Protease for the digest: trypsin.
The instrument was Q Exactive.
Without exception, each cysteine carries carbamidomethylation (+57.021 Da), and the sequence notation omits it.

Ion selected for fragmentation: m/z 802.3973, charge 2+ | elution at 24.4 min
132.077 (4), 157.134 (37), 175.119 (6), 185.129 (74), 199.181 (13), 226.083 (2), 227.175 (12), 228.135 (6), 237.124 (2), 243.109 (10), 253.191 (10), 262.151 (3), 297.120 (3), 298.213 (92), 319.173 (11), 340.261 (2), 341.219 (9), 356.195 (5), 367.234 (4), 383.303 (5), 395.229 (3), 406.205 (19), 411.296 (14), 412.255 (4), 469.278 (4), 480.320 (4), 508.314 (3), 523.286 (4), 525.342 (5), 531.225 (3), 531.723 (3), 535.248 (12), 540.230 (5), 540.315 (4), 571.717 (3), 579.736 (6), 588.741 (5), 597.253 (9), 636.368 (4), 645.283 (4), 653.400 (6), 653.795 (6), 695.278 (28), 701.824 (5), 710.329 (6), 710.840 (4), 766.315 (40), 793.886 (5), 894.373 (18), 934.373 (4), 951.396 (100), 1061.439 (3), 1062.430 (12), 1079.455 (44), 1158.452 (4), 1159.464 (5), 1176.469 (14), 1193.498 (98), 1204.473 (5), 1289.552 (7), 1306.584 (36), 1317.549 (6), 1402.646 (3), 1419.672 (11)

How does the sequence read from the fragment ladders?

The precursor ion (m/z 802.3973, charge 2+) has a neutral mass of 1602.780 Da.

The y series is read from the C-terminus and starts from water plus a proton (19.018):
y1 175.119: +156.101 = R
y2 262.151: +87.032 = S
y3 319.173: +57.022 = G
y4 406.205: +87.032 = S
y5 535.248: +129.043 = E
y6 695.278: +160.030 = C(+57.02)
y7 766.315: +71.037 = A
y8 894.373: +128.058 = Q
y9 951.396: +57.023 = G
y10 1079.455: +128.059 = Q
y11 1193.498: +114.043 = N
y12 1306.584: +113.086 = L/I
y13 1419.672: +113.088 = L/I
Step from the final y ion to the whole peptide (MH+): 184.12 = a gap (could be A + L/I, in either order)

b series (read from the N-terminus; start 1.007, a proton):
b2 185.129: +184.122 = a gap (could be A + L/I, in either order)
b3 298.213: +113.084 = L/I
b4 411.296: +113.083 = L/I
b5 525.342: +114.046 = N
b6 653.400: +128.058 = Q

These steps get as far as [gap 184.122]LLNQGQACESGSR, leaving the gaps open. L is written for L/I.

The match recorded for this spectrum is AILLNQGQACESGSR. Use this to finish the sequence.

AI accounts for the 184.122 gap (calc. 184.121).
Whole peptide: calculated 1602.778 Da, measured 1602.780.

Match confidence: firm, 99%
Fragment annotation: 951.396 [y9] | 1193.498 [y11] | 298.213 [b3] | 185.129 [b2] | 1079.455 [y10] | 766.315 [y7] | 157.134 [a2] | 1306.584 [y12] | 695.278 [y6] | 406.205 [y4] | 894.373 [y8] | 1176.469 [y11-NH3] | 411.296 [b4] | 199.181 [int(IL-CO)] | 535.248 [y5] | 1062.430 [y10-NH3] | 227.175 [int(IL)] | 319.173 [y3] | 1419.672 [y13] | 243.109 [int(NQ)] | 597.253 [y11++] | 341.219 [int(LLN)] | 1289.552 [y12-NH3] | 653.795 [y12++] | 175.119 [y1] | 653.400 [b6] | 228.135 [int(LN)] | 588.741 [y11-NH3++] | 525.342 [b5] | 701.824 [y13-NH3++] | 383.303 [a4] | 356.195 [int(LNQ)] | 540.230 [y10++] | 793.886 [prec-NH3++] | 636.368 [b6-NH3] | 934.373 [y9-NH3] | 645.283 [y12-NH3++] | 469.278 [int(LLNQ)] | 262.151 [y2] | 1402.646 [y13-NH3] | 1061.439 [y10-H2O] | 531.723 [y10-NH3++] | 531.225 [y10-H2O++] | 508.314 [b5-NH3] | 340.261 [int(ILL)]